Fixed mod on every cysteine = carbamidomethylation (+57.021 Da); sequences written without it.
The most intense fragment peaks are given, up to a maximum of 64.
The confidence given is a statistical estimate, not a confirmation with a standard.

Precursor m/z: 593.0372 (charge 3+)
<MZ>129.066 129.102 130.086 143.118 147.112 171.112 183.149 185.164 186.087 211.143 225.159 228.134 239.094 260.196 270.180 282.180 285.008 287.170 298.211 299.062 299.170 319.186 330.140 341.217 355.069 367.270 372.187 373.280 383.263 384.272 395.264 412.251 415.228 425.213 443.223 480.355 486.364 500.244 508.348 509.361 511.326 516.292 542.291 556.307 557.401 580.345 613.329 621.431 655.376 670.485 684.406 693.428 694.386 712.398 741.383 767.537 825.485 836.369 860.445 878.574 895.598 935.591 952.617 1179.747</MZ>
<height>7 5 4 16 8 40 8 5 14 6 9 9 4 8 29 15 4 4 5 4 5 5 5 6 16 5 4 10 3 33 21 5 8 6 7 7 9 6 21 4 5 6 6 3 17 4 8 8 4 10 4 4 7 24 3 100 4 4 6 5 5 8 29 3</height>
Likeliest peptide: VAVLGASGGIGQPLALLLK [very strong]
Calculated mass: 1776.0873 Da; Share of listed intensity explained: 78%; Bond coverage: 16 of 18; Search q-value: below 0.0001; Neutral mass: 1776.090 Da
Fragment matches: 767.537 y7; 171.112 b2; 384.272 y7++; 270.180 b3; 952.617 y9; 712.398 b9; 508.348 internal-PLALL; 395.264 internal-PLAL; 557.401 y5; 143.118 a2; 282.180 internal-PLA; 186.087 internal-GQ; 373.280 y3; 670.485 y6; 486.364 y4; 228.134 internal-GGI; 935.591 y9-NH3; 621.431 internal-PLALLL; 147.112 y1; 260.196 y2; 183.149 internal-PL-CO; 694.386 b9-H2O; 129.066 internal-GA; 211.143 internal-PL; 341.217 internal-AVLG; 511.326 b6; 298.211 internal-LAL; 129.102 y1-H2O; 299.170 internal-IGQ; 878.574 y8-NH3; 895.598 y8; 655.376 b8; 580.345 b7-H2O; 825.485 b10; 130.086 y1-NH3; 684.406 a9; 383.263 b4; 1179.747 y12

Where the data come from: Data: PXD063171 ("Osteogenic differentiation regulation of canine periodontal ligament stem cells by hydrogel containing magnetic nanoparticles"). Sampled organism(s): Canis lupus lupus. Conditions of this sample: material: periodontal ligament stem cells. The peptides result from digestion with trypsin. Instrument used: Q Exactive.